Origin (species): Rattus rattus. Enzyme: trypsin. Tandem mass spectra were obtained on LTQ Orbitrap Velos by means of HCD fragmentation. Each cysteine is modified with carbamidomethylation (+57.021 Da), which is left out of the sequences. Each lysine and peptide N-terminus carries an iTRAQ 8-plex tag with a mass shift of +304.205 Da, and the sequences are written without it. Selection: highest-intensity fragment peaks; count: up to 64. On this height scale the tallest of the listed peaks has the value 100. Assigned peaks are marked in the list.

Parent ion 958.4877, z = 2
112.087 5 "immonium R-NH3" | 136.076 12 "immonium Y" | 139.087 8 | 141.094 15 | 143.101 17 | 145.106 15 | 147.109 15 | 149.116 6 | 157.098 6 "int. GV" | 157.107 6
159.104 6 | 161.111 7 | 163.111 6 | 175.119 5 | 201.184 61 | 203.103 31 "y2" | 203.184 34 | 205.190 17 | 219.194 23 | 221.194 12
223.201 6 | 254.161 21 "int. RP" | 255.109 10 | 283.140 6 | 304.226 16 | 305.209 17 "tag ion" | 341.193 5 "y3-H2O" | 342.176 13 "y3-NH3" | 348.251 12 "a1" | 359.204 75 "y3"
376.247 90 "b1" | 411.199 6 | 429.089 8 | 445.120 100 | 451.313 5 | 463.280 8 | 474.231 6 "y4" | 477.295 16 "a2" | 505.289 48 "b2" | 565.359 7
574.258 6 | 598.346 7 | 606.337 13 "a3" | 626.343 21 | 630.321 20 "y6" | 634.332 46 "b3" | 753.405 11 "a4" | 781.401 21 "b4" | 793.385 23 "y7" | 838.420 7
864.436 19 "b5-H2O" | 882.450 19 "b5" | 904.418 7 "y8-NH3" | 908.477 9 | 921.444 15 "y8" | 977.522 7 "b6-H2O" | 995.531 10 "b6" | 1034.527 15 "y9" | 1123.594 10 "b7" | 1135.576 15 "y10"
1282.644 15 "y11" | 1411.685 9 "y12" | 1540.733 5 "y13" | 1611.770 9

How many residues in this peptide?
Residue count: 14.

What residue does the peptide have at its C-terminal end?
Serine [S].

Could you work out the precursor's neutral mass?
1914.961 Da. Working: subtract the proton mass 1.00728 from the m/z, then multiply by 2.

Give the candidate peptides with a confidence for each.
* AEEFTLQYGVDRPS (prob. 99%)

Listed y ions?
y2, y3, y4, y6, y7, y8, y9, y10, y11, y12 and y13.

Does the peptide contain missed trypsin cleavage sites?
Missed cleavages: none.

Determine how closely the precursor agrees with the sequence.
Calc. m/z 958.4888, error -1.1 ppm.